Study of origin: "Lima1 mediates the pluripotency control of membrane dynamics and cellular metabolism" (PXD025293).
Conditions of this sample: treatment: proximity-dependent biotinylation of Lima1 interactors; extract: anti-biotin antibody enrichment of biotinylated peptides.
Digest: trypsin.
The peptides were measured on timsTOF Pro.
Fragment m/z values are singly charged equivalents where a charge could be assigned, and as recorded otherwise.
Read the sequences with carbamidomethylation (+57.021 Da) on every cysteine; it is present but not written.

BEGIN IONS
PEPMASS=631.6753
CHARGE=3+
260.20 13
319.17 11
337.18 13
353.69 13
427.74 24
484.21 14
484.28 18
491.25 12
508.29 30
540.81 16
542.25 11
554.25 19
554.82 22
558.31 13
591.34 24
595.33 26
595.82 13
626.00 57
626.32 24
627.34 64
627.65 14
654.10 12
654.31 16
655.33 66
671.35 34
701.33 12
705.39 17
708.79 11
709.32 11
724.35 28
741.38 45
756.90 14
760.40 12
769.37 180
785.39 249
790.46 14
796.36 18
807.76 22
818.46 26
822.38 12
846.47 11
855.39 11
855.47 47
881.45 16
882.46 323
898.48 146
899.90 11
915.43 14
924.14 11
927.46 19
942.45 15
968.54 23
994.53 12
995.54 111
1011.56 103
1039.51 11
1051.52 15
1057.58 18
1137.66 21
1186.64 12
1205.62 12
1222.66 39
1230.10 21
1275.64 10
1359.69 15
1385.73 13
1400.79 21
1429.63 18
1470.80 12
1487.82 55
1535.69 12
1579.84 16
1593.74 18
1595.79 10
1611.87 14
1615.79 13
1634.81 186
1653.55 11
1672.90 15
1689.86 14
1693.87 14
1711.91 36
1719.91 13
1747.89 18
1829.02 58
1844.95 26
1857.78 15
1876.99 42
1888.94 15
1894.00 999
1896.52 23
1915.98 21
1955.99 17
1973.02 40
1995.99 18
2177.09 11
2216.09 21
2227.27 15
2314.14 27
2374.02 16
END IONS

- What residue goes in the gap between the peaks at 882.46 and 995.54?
  Measured gap 113.08 versus residue mass 113.08: a match to leucine or isoleucine (L/I).

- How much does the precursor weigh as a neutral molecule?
  Computed: 1892.004 Da. Method: (m/z − 1.00728) × 3.

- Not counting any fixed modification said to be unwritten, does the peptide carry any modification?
  Yes. Modification list: oxidation on M3.

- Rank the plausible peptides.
  1) IRM(ox)THNLLLNYGLYR (prob. 99%)

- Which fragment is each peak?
  b5-H2O++ at 319.17, y4-NH3 at 491.25, y4 at 508.29, int. RM(ox)TH at 542.25, b9++ at 554.82, b5-CH4SO at 591.34, parent-NH3+++ at 626.00, a5 at 627.34, b5 at 655.33, y5 at 671.35, a6 at 741.38, b6 at 769.37, y6 at 785.39, b7-CH4SO at 818.46, y7-NH3 at 881.45, b7 at 882.46, y7 at 898.48, y8-NH3 at 994.53, b8 at 995.54, y8 at 1011.56, b10 at 1222.66, b11 at 1385.73